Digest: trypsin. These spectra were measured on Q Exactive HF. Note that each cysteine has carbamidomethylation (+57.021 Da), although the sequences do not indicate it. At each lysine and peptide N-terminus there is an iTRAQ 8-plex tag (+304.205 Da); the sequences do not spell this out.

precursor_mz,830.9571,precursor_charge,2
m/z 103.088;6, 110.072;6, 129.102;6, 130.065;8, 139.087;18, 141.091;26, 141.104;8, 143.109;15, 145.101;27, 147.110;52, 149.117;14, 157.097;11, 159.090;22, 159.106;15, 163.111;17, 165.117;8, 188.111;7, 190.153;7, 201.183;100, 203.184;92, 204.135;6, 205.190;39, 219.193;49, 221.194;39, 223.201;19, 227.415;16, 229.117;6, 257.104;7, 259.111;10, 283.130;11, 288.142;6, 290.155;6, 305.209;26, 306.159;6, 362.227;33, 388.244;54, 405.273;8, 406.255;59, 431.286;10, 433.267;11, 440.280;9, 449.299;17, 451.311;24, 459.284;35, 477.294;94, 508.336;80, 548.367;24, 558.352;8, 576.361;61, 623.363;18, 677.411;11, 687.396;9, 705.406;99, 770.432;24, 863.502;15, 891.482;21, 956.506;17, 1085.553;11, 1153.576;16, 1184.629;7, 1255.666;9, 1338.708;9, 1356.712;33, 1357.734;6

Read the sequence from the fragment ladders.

Since the precursor at m/z 830.9571 has charge 2+, its neutral mass is 1659.900 Da.

Take water plus a proton (19.018) as the start and read the y series from the C-terminus:
y1 451.311: +432.293 = K(+304.21)
y2 508.336: +57.025 = G
y3 623.363: +115.027 = D
y4 770.432: +147.069 = F
y5 956.506: +186.074 = W
y6 1085.553: +129.047 = E
y7 1184.629: +99.076 = V
y8 1255.666: +71.037 = A
From the last y ion to the intact peptide (MH+): 405.24 = T with the terminal +304.21

b series, N-terminal residue first, counted from a proton (1.007):
b1 406.255: +405.248 = T with the terminal +304.21
b2 477.294: +71.039 = A
b3 576.361: +99.067 = V
b4 705.406: +129.045 = E
b5 891.482: +186.076 = W
b7 1153.576: +262.094 = a gap that fits D + F, or M + M (order open)
From the last b ion to the whole peptide (MH+, less water): 489.32 = a gap that fits G + K(+304.21) (order open)

Peptide match TAVEWFDGK; calc. mass 1659.908 Da.

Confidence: very strong, 99%
Annotation:
ion	m/z
y1	451.31
y2	508.34
y3	623.36
y4	770.43
y5	956.51
y6	1085.55
y7	1184.63
y8	1255.67
b1	406.26
b2	477.29
b3	576.36
b4	705.41
b5	891.48
b7	1153.58
b2-H2O	459.28
b3-H2O	558.35
b4-H2O	687.40
a2	449.30
a3	548.37
a4	677.41
internal VE	229.12
imm W	159.09
whole tag	305.21